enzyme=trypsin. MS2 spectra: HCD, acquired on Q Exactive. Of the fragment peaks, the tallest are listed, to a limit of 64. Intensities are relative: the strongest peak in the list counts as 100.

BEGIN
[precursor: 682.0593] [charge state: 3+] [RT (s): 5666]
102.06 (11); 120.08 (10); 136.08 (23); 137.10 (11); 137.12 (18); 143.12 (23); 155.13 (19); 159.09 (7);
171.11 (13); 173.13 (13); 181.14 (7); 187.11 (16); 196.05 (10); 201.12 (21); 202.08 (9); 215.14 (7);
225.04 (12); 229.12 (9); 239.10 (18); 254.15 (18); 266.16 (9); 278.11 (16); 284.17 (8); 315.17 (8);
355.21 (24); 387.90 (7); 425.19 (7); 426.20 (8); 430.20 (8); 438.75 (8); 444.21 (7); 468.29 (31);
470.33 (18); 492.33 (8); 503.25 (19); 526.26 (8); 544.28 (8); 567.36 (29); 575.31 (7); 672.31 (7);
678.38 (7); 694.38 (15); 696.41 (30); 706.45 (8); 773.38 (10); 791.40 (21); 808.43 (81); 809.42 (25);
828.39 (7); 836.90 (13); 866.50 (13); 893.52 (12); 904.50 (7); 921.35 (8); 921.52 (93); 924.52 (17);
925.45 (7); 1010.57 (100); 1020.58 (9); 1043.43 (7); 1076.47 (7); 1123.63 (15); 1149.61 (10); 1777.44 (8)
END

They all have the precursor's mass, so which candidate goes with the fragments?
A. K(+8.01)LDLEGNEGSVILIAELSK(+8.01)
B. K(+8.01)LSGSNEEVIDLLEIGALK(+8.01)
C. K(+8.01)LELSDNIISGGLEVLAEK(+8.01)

Option: C; peptide: K(+8.01)LELSDNIISGGLEVLAEK(+8.01).

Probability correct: 0.99
Interpreted peaks: immonium E 102.06; y_1-H2O 137.12; int GL-CO 143.12; y_1 155.13; int GL 171.11; int LS-CO 173.13; int LS 201.12; int SGG 202.08; int EV 229.12; y_2-H2O 266.16; y_2 284.17; int ISGG 315.17; y_3 355.21; int LSDN 430.20; y_4 468.29; b_4 492.33; y_5 567.36; y_6-H2O 678.38; b_6 694.38; y_6 696.41; b_7-NH3 791.40; b_7 808.43; y_8 866.50; a_8 893.52; b_8-NH3 904.50; b_8 921.52; y_10 1010.57; y_11 1123.63